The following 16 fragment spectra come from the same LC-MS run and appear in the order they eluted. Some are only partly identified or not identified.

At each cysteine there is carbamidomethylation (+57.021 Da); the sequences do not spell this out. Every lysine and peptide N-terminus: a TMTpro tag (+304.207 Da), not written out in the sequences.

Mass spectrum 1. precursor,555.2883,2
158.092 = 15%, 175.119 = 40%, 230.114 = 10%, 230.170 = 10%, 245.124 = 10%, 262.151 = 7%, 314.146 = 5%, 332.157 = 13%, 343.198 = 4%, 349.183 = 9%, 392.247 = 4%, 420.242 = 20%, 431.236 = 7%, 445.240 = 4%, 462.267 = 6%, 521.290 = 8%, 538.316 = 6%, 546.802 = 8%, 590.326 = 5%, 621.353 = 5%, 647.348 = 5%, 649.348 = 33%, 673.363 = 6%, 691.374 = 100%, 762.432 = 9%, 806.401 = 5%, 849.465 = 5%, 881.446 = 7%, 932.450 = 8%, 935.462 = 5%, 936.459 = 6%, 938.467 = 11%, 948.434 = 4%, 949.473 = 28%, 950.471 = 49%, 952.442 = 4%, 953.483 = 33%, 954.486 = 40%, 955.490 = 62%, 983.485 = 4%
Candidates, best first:
* NMEAGAGR (very weak)
Neutral mass: 1108.562 Da
Peak identities:
158.092,y1-NH3+
175.119,y1+
431.236,y5+
935.462,b7+
936.459,b7+ isotope
Another precursor seems to contribute: DTQISSR (2+, m/z 555.81): y2+ 262.151, y3+ 349.183, y4+ 462.267, b2+ 521.290, y5+ 590.326, b3+ 649.348, y6+ 691.374, b4+ 762.432, b5+ 849.465

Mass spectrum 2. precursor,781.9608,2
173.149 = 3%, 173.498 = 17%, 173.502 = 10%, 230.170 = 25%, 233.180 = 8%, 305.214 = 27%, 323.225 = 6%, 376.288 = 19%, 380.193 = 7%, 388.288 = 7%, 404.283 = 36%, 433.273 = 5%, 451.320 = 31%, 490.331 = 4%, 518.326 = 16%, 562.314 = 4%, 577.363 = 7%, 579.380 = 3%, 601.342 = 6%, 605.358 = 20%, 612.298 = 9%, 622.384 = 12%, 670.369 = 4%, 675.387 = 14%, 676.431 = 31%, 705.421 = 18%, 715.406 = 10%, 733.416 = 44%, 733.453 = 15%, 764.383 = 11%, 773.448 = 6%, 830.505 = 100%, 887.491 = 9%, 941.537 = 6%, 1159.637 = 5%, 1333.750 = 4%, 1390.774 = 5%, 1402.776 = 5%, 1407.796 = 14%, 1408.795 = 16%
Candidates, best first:
* VNSQPGPQK (very strong)
Theoretical neutral mass: 1561.9073 Da
Share of listed intensity explained: 69%
Neutral mass: 1561.907 Da
Residues the ladder does not order: none
Peak identities:
305.214,intact tag
376.288,a1+
380.193,internal-QPGP
404.283,b1+
451.320,y1+
490.331,a2+
518.326,b2+
577.363,a3+
579.380,y2+
605.358,b3+
676.431,y3+
705.421,a4+
715.406,b4-H2O+
733.416,b4+
733.453,y4+
773.448,precursor-NH3++
830.505,y5+
887.491,b6+
941.537,y6-NH3+
1159.637,y8+

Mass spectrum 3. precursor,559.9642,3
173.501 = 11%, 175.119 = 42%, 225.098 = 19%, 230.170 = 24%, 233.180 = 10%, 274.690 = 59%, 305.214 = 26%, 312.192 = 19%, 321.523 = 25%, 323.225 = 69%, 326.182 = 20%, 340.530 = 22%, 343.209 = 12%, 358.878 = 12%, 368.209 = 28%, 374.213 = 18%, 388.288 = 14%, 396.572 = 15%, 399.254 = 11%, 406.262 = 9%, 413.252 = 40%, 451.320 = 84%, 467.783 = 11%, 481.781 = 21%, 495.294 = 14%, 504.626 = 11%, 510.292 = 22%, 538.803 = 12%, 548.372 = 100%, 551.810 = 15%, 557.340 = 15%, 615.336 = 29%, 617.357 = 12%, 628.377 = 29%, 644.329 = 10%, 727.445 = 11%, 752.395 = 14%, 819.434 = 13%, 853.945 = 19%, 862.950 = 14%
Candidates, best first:
* TFSGQTHGFVHR (strong)
Theoretical neutral mass: 1676.8708 Da
Share of listed intensity explained: 13%
Neutral mass: 1676.871 Da
Residues the ladder does not order: F2-T6, G8-H11
Peak identities:
175.119,y1+
305.214,intact tag
406.262,b1+
615.336,y5+
752.395,y6+

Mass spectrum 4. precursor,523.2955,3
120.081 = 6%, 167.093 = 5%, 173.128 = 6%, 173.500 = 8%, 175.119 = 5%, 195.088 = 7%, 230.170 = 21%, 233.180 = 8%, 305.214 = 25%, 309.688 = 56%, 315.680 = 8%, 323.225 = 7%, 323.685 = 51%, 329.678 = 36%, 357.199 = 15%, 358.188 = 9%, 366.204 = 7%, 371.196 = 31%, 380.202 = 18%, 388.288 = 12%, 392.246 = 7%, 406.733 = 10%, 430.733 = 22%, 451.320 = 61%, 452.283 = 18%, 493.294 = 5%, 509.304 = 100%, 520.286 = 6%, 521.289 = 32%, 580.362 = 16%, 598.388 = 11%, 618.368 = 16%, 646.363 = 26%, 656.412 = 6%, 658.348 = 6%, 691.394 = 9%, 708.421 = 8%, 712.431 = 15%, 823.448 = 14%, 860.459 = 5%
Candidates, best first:
* FGHVDQEK (very strong)
Theoretical neutral mass: 1566.8651 Da
Share of listed intensity explained: 58%
Neutral mass: 1566.865 Da
Residues the ladder does not order: none
Peak identities:
120.081,imm F
167.093,internal-GH-CO
195.088,internal-GH
305.214,intact tag
323.685,b3++
430.733,b5++
451.320,y1+
452.283,b1+
509.304,b2+
521.289,y6-H2O++
580.362,y2+
618.368,a3+
646.363,b3+
691.394,y3-NH3+
708.421,y3+
823.448,y4+
860.459,b5+

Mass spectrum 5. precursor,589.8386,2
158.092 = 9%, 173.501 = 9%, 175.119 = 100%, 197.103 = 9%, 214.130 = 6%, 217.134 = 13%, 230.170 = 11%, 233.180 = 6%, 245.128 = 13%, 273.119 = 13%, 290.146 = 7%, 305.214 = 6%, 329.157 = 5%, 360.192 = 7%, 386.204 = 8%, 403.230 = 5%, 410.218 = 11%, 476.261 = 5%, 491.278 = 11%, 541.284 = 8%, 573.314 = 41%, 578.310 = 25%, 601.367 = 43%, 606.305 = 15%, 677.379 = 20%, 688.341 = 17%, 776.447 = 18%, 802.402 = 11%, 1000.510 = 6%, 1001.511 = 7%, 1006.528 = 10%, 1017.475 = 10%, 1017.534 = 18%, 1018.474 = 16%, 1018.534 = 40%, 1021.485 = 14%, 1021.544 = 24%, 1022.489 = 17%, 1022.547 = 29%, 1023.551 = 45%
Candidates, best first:
* GTDVVLDR (very strong)
Theoretical neutral mass: 1177.6627 Da
Share of listed intensity explained: 37%
Neutral mass: 1177.663 Da
Residues the ladder does not order: G1-D3
Peak identities:
158.092,y1-NH3+
175.119,y1+
273.119,y2-NH3+
290.146,y2+
305.214,intact tag
386.204,y3-NH3+
403.230,y3+
578.310,b3+
601.367,y5+
677.379,b4+
776.447,b5+

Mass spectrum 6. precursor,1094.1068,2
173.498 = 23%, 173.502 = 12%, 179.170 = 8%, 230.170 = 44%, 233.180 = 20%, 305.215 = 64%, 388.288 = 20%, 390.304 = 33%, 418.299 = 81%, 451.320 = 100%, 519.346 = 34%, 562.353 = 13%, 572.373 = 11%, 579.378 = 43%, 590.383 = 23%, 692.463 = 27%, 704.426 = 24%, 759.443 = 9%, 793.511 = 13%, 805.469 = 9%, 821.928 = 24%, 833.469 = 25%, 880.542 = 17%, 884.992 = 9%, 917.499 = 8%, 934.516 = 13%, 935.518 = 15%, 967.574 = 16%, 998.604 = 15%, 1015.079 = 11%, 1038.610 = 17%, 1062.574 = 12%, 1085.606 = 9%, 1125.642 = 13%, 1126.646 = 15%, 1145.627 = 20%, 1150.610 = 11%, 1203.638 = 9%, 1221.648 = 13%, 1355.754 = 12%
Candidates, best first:
* LTANETQSASSTLQK (very strong)
Theoretical neutral mass: 2186.2040 Da
Share of listed intensity explained: 70%
Neutral mass: 2186.199 Da
Residues the ladder does not order: none
Peak identities:
305.215,intact tag
390.304,a1+
418.299,b1+
451.320,y1+
519.346,b2+
562.353,y2-NH3+
572.373,b3-H2O+
579.378,y2+
590.383,b3+
692.463,y3+
704.426,b4+
793.511,y4+
805.469,a5+
833.469,b5+
880.542,y5+
934.516,b6+
935.518,b6+ isotope
967.574,y6+
1038.610,y7+
1062.574,b7+
1085.606,precursor-NH3++
1125.642,y8+
1126.646,y8+ isotope

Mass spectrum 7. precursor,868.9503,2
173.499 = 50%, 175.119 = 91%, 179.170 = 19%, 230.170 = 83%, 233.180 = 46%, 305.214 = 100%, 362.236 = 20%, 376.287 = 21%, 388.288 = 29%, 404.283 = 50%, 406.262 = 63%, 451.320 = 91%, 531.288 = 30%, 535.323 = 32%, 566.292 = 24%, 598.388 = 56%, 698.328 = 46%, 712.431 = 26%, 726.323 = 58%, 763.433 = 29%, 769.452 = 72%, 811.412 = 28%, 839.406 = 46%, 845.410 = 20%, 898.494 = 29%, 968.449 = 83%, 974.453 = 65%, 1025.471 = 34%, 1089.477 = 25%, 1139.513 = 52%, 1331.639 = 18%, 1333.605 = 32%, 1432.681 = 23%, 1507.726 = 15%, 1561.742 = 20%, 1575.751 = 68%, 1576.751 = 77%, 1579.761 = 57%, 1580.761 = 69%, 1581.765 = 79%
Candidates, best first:
* TCCLEGNFK (very strong)
Theoretical neutral mass: 1735.8883 Da
Share of listed intensity explained: 44%
Neutral mass: 1735.886 Da
Residues the ladder does not order: none
Peak identities:
305.214,intact tag
406.262,b1+
451.320,y1+
566.292,b2+
598.388,y2+
698.328,a3+
712.431,y3+
726.323,b3+
769.452,y4+
811.412,a4+
839.406,b4+
898.494,y5+
968.449,b5+
1025.471,b6+
1139.513,b7+
1331.639,y8+

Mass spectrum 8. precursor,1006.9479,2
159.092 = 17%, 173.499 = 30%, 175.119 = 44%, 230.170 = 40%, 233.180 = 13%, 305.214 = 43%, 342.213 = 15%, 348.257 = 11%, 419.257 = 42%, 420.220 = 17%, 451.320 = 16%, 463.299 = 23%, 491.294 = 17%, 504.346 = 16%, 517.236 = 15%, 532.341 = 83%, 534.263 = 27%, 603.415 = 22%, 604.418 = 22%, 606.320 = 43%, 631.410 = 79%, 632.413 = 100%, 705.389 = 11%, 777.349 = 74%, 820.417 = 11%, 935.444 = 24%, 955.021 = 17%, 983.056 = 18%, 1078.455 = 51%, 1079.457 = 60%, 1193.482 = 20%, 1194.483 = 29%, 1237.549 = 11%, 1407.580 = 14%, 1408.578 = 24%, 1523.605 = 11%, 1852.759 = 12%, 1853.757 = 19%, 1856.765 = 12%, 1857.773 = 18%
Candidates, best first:
* WDVDDWDNENSSAR (very strong)
Theoretical neutral mass: 2011.8833 Da
Share of listed intensity explained: 46%
Neutral mass: 2011.881 Da
Residues the ladder does not order: W6-D7, N8-E9, S11-A13
Peak identities:
159.092,imm W
175.119,y1+
305.214,intact tag
420.220,y4+
463.299,a1+
491.294,b1+
517.236,y5-NH3+
534.263,y5+
606.320,b2+
705.389,b3+
777.349,y7+
820.417,b4+
935.444,b5+
1078.455,y9+
1079.457,y9+ isotope
1193.482,y10+
1194.483,y10+ isotope
1407.580,y12+

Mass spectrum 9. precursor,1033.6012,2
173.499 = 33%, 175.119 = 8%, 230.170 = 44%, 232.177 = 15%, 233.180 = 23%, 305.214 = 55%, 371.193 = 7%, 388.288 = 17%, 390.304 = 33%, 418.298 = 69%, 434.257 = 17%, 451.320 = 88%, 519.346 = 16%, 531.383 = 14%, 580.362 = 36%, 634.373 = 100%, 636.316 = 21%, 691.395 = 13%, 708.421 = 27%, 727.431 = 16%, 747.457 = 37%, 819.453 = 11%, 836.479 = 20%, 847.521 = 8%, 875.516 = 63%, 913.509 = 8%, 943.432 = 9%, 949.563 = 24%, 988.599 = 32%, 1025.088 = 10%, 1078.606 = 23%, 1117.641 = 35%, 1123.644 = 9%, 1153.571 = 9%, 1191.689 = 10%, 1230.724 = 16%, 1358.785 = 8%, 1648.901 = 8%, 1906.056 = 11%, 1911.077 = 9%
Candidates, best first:
* LTDIQIELQQEK (very strong)
Theoretical neutral mass: 2065.1916 Da
Share of listed intensity explained: 74%
Neutral mass: 2065.188 Da
Residues the ladder does not order: none
Peak identities:
305.214,intact tag
371.193,internal-QIE
390.304,a1+
418.298,b1+
451.320,y1+
519.346,b2+
580.362,y2+
634.373,b3+
691.395,y3-NH3+
708.421,y3+
747.457,b4+
819.453,y4-NH3+
836.479,y4+
847.521,a5+
875.516,b5+
949.563,y5+
988.599,b6+
1025.088,precursor-NH3++
1078.606,y6+
1117.641,b7+
1191.689,y7+
1230.724,b8+
1358.785,b9+
1648.901,y11+

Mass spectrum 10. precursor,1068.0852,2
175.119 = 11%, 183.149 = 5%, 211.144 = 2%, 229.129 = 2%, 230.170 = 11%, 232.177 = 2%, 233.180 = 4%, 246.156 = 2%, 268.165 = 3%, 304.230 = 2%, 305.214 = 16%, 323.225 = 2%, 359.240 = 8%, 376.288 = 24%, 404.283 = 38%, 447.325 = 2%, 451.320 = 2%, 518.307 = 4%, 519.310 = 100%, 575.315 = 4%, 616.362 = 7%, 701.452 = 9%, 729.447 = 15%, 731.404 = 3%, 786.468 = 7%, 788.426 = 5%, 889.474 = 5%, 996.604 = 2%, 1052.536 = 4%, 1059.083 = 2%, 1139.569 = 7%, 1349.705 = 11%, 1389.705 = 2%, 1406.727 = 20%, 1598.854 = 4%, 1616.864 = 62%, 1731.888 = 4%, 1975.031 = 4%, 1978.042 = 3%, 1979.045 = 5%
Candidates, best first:
* VDPIGPLSYTGGVSELAR (very strong)
Theoretical neutral mass: 2134.1595 Da
Share of listed intensity explained: 90%
Neutral mass: 2134.156 Da
Residues the ladder does not order: P6-L7, G12-V13, S14-E15
Peak identities:
175.119,y1+
183.149,internal-PI-CO
211.144,internal-PI
229.129,y2-NH3+
246.156,y2+
268.165,internal-PIG
305.214,intact tag
359.240,y3+
376.288,a1+
404.283,b1+
519.310,b2+
575.315,y5+
616.362,b3+
701.452,a4+
729.447,b4+
731.404,y7+
786.468,b5+
788.426,y8+
889.474,y9+
996.604,b7+
1052.536,y10+
1059.083,precursor-H2O++
1139.569,y11+
1349.705,y13+
1389.705,y14-NH3+
1406.727,y14+
1598.854,y16-H2O+
1616.864,y16+
1731.888,y17+

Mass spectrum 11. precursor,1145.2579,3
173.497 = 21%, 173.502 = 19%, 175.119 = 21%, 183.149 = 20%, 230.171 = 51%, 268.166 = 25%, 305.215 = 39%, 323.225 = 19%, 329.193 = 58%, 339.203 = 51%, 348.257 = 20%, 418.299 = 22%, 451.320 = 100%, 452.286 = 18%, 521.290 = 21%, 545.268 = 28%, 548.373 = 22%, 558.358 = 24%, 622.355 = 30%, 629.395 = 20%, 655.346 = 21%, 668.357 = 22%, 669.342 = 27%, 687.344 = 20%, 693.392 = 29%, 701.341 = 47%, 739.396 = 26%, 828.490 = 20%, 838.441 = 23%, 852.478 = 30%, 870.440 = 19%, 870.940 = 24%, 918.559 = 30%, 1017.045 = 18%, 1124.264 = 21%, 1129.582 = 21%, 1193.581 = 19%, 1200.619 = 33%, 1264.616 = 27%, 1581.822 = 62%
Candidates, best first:
* M[Oxidation]AVAAQEGDAHPLGALPVGTLINNVESEPGR (strong)
Theoretical neutral mass: 3432.7632 Da
Share of listed intensity explained: 53%
Neutral mass: 3432.752 Da
Residues the ladder does not order: M1-V3, A5-D9, P12-A15, P17-E26, S27-E28, P29-G30
Peak identities:
175.119,y1+
268.166,internal-PLG
305.215,intact tag
329.193,y3+
339.203,internal-PLGA
452.286,internal-PLGAL
545.268,y5+
558.358,b3-CH4SO+
622.355,b3+
629.395,b4-CH4SO+
693.392,b4+
701.341,b11++
828.490,b6-CH4SO+
870.440,b15++
870.940,b15++ isotope
1129.582,b9-CH4SO+
1193.581,b9+
1200.619,b10-CH4SO+
1264.616,b10+
1581.822,y15+

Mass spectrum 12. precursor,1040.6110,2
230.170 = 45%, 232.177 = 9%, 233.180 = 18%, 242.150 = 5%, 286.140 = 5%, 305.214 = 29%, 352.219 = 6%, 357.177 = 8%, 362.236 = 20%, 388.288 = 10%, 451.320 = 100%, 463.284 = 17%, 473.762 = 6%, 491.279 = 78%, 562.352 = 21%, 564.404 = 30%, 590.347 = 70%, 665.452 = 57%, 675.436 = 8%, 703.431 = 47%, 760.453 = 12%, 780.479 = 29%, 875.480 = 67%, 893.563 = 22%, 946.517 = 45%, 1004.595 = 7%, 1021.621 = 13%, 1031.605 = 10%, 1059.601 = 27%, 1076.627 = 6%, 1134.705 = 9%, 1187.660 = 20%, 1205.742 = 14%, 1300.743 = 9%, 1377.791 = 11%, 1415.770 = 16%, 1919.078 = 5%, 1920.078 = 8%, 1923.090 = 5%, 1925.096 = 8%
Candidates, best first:
* GEVLGDALQLDTLK (very strong)
Theoretical neutral mass: 2079.2073 Da
Share of listed intensity explained: 86%
Neutral mass: 2079.207 Da
Residues the ladder does not order: none
Peak identities:
242.150,internal-LQ
286.140,internal-LGD
305.214,intact tag
357.177,internal-QLD
362.236,b1+
451.320,y1+
463.284,a2+
491.279,b2+
562.352,a3+
564.404,y2+
590.347,b3+
665.452,y3+
675.436,a4+
703.431,b4+
760.453,b5+
780.479,y4+
875.480,b6+
893.563,y5+
946.517,b7+
1004.595,y6-NH3+
1021.621,y6+
1031.605,precursor-H2O++
1059.601,b8+
1134.705,y7+
1187.660,b9+
1205.742,y8+
1300.743,b10+
1377.791,y10+
1415.770,b11+

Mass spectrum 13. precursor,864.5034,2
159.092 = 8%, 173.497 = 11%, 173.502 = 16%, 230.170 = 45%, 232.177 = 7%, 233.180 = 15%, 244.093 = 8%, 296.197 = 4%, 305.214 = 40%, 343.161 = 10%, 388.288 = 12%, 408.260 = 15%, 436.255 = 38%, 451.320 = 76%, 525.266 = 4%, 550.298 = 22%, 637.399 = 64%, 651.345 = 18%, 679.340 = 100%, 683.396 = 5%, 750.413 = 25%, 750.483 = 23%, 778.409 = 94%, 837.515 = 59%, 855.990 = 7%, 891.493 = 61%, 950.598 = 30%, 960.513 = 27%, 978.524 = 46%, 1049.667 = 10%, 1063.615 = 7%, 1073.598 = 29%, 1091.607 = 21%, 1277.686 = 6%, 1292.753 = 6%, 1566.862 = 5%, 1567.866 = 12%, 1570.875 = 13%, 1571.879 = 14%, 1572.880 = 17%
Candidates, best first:
* MNEVISLWK (very strong)
Theoretical neutral mass: 1726.9937 Da
Share of listed intensity explained: 83%
Neutral mass: 1726.992 Da
Residues the ladder does not order: none
Peak identities:
159.092,imm W
244.093,internal-NE
305.214,intact tag
343.161,internal-NEV
408.260,a1+
436.255,b1+
451.320,y1+
550.298,b2+
637.399,y2+
651.345,a3+
679.340,b3+
750.413,a4+
750.483,y3+
778.409,b4+
837.515,y4+
855.990,precursor-NH3++
891.493,b5+
950.598,y5+
960.513,b6-H2O+
978.524,b6+
1049.667,y6+
1063.615,a7+
1073.598,b7-H2O+
1091.607,b7+
1277.686,b8+
1292.753,y8+

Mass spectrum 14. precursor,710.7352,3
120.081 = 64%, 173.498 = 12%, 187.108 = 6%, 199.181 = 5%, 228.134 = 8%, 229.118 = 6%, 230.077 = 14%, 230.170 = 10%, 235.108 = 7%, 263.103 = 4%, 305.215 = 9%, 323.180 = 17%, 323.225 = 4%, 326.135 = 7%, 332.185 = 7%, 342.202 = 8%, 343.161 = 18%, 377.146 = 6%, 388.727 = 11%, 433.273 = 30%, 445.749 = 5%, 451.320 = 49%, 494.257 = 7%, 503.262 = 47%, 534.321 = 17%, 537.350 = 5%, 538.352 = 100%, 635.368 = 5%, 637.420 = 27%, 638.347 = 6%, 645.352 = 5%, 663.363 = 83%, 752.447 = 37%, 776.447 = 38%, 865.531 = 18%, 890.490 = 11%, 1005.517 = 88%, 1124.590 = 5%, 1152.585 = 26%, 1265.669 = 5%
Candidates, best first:
* QTELNDFLLDVSK (very strong)
Theoretical neutral mass: 2129.1865 Da
Share of listed intensity explained: 83%
Neutral mass: 2129.184 Da
Residues the ladder does not order: none
Peak identities:
120.081,imm F
187.108,internal-VS
228.134,internal-LN
229.118,internal-LD
230.077,internal-ND
235.108,internal-DF-CO
263.103,internal-DF
305.215,intact tag
342.202,internal-LLD
343.161,internal-LND
377.146,internal-NDF
433.273,b1+
451.320,y1+
534.321,b2+
538.352,y2+
635.368,a3+
637.420,y3+
645.352,b3-H2O+
663.363,b3+
752.447,y4+
776.447,b4+
865.531,y5+
890.490,b5+
1005.517,b6+
1124.590,a7+
1152.585,b7+
1265.669,b8+

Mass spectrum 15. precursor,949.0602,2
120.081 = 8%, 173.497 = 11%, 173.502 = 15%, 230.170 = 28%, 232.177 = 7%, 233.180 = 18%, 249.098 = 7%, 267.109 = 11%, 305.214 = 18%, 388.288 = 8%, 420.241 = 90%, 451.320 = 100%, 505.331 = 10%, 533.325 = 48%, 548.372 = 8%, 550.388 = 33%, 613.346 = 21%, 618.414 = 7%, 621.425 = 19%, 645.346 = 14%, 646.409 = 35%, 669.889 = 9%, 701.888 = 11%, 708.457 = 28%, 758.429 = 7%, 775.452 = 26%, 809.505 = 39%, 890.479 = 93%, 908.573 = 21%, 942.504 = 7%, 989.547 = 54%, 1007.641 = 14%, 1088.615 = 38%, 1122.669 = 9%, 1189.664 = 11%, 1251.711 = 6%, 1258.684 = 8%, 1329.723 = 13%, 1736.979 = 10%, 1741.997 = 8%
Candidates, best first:
* DILEDVVTSAVK (very strong)
Theoretical neutral mass: 1896.1065 Da
Share of listed intensity explained: 78%
Neutral mass: 1896.106 Da
Residues the ladder does not order: none
Peak identities:
305.214,intact tag
420.241,b1+
451.320,y1+
505.331,a2+
533.325,b2+
550.388,y2+
618.414,a3+
621.425,y3+
646.409,b3+
708.457,y4+
775.452,b4+
809.505,y5+
890.479,b5+
908.573,y6+
989.547,b6+
1007.641,y7+
1088.615,b7+
1122.669,y8+
1189.664,b8+
1251.711,y9+
1258.684,b9-H2O+
1329.723,b10-H2O+

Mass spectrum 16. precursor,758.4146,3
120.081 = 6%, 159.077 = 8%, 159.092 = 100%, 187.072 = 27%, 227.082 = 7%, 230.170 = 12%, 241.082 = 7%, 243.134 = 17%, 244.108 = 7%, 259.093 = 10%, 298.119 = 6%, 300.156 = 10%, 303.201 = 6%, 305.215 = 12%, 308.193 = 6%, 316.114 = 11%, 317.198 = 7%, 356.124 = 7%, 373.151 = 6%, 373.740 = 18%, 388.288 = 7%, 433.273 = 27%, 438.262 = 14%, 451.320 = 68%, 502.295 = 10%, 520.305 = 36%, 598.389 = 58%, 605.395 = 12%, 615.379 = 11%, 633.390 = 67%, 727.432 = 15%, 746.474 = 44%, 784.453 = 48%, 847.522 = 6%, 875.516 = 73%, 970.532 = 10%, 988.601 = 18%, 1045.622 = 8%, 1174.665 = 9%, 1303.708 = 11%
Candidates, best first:
* QSILELGEEWGEFK (very strong)
Theoretical neutral mass: 2272.2236 Da
Share of listed intensity explained: 89%
Neutral mass: 2272.222 Da
Residues the ladder does not order: none
Peak identities:
120.081,imm F
159.077,internal-GE-CO
159.092,imm W
187.072,internal-GE
241.082,internal-EE-H2O
243.134,internal-LE
244.108,internal-WG
259.093,internal-EE
300.156,internal-ELG
305.215,intact tag
316.114,internal-GEE
373.151,internal-EWG
433.273,b1+
451.320,y1+
502.295,b2-H2O+
520.305,b2+
598.389,y2+
605.395,a3+
615.379,b3-H2O+
633.390,b3+
727.432,y3+
746.474,b4+
784.453,y4+
847.522,a5+
875.516,b5+
970.532,y5+
988.601,b6+
1045.622,b7+
1174.665,b8+
1303.708,b9+

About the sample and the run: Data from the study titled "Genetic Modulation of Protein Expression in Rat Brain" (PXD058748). The biological source of the sample is Rattus norvegicus. Sample conditions: material: whole brain. Proteolysis: trypsin. The instrument was Orbitrap Fusion, and the fragmentation method was HCD.